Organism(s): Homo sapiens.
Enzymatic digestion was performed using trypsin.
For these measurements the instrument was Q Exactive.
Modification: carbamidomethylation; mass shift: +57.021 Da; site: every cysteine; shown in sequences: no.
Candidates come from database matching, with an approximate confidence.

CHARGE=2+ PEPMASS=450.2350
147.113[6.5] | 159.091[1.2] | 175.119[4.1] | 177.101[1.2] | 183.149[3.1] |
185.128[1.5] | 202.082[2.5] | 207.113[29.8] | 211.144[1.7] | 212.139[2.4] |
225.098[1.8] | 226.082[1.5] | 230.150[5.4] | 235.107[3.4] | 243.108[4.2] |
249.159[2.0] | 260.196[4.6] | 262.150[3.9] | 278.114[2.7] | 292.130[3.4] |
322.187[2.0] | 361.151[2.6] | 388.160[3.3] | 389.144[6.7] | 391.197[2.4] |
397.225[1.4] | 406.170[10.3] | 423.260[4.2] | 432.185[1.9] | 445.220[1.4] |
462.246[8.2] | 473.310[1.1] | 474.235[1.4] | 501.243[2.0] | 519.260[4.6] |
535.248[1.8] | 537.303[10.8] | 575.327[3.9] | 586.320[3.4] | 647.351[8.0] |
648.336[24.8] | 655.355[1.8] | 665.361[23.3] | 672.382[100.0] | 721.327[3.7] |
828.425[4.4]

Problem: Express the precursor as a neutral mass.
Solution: Computed: 898.455 Da. Method: (m/z − 1.00728) × 2.

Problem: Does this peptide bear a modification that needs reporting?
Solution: Negative.

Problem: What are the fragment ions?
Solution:
  147.113 y1 +K
  260.196 y2 +I
  423.260 y3 +Y
  537.303 y4 +N
  665.361 y5 +Q
  828.425 y6 +Y
  235.107 b2 +AY
  648.336 y5-NH3
  207.113 a2
  391.197 internal NYI
  406.170 internal YQN
  519.260 internal QNYI

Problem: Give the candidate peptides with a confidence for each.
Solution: AYQNYIK
Estimated confidence: almost certain, 99%
Next best: -

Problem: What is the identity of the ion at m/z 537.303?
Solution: For m/z 537.303, the assignment is y4: the last 4 residues (NYIK), charge 1+.

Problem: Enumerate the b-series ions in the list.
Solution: b2.

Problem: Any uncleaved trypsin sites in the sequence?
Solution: None.

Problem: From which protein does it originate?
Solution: Neprilysin (MME, P08473), residues 661 to 667.